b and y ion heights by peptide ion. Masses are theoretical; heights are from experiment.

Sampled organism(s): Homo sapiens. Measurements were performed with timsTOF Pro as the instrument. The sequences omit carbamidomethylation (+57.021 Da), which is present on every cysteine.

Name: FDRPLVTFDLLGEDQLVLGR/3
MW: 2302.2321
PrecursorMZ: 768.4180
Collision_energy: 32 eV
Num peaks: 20
345.224 80 y3
419.204 28 b3
444.293 66 y4
465.256 90 y8^2+
546.280 67 b9^2+
550.309 17 y10^2+
557.377 65 y5
602.822 61 b10^2+
659.364 89 b11^2+
685.436 29 y6
728.409 52 b6
800.462 79 y7
829.457 100 b7
873.938 62 b15^2+
894.499 63 y16^2+
929.505 46 y8
980.015 56 b17^2+
986.527 12 y9
1091.552 50 b9
1212.695 40 y11

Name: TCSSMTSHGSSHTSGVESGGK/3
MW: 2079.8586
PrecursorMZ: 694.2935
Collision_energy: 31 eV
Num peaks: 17
262.086 100 b2
348.188 55 y4
349.118 36 b3
436.150 64 b4
477.230 16 y5
576.299 35 y6
633.320 28 y7
663.805 83 y14^2+
707.321 44 y15^2+
720.352 65 y8
753.291 55 b15^2+
757.845 32 y16^2+
821.400 15 y9
823.365 40 y17^2+
866.881 53 y18^2+
910.397 99 y19^2+
958.459 27 y10

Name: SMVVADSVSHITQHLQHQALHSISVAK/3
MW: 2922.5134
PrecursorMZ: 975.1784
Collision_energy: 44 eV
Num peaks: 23
219.080 100 b2
318.148 90 b3
404.250 34 y4
417.217 45 b4
463.277 37 y9^2+
595.836 62 y11^2+
604.366 62 y6
659.865 86 y12^2+
690.313 24 b7
716.407 72 y13^2+
741.425 20 y7
803.406 25 b15^2+
867.436 49 b16^2+
899.490 34 y16^2+
935.965 25 b17^2+
1013.472 35 b10
1024.561 39 y18^2+
1068.077 37 y19^2+
1161.127 33 y21^2+
1190.664 9 y11
1254.159 53 y23^2+
1353.228 32 y25^2+
1353.693 9 b25^2+

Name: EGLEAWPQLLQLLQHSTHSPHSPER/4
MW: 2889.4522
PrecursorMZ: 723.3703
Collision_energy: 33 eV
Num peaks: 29
300.155 24 b3
313.156 18 y5^2+
361.683 81 y6^2+
401.214 22 y3
405.199 36 y7^2+
429.198 26 b4
488.246 9 y4
500.235 46 b5
524.252 18 y9^2+
567.768 51 y10^2+
625.305 33 y5
636.297 41 y11^2+
686.314 52 b6
700.327 73 y12^2+
722.358 66 y6
756.869 42 y13^2+
809.390 21 y7
813.411 29 y14^2+
877.440 100 y15^2+
922.489 10 b16^2+
933.982 22 y16^2+
946.449 18 y8
990.524 23 y17^2+
1024.510 30 b9
1047.497 10 y9
1054.553 31 y18^2+
1103.080 31 y19^2+
1196.120 21 y20^2+
1265.652 26 b11

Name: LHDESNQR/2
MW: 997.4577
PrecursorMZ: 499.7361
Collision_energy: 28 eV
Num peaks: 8
251.150 30 b2
417.220 19 y3
495.220 13 b4
504.252 31 y4
633.295 8 y5
748.322 100 y6
824.353 9 b7
885.381 17 y7